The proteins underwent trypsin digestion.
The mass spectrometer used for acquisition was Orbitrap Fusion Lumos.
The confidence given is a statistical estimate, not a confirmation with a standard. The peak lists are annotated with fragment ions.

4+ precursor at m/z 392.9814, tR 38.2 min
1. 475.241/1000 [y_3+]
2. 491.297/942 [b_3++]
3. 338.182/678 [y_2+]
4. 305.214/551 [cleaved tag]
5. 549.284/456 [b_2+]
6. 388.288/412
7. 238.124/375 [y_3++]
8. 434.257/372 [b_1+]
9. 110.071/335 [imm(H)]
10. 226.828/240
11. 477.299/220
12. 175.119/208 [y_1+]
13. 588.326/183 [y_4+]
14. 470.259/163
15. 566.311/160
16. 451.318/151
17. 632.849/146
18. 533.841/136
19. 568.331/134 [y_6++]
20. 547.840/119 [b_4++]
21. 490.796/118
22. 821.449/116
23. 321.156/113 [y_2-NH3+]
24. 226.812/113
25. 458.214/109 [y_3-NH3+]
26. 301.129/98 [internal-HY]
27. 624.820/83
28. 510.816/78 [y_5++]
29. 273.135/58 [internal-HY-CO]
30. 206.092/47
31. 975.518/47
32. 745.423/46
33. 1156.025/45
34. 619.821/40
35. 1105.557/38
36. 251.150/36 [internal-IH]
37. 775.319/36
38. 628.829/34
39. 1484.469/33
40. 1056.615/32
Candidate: [+304.2071]-EDK[+304.2071]IHYR
ID confidence: very high
Other possibilities: none close
PTMs: a TMTpro tag on the N-terminus and a TMTpro tag on K3
Chemical formula: C58[13C]14H115N15[15N]4O19
Monoisotopic mass: 1567.8968 Da
Share of listed intensity explained: 70%
Cleavages seen: 6 of 6
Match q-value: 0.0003
Residues whose order the peaks leave open: none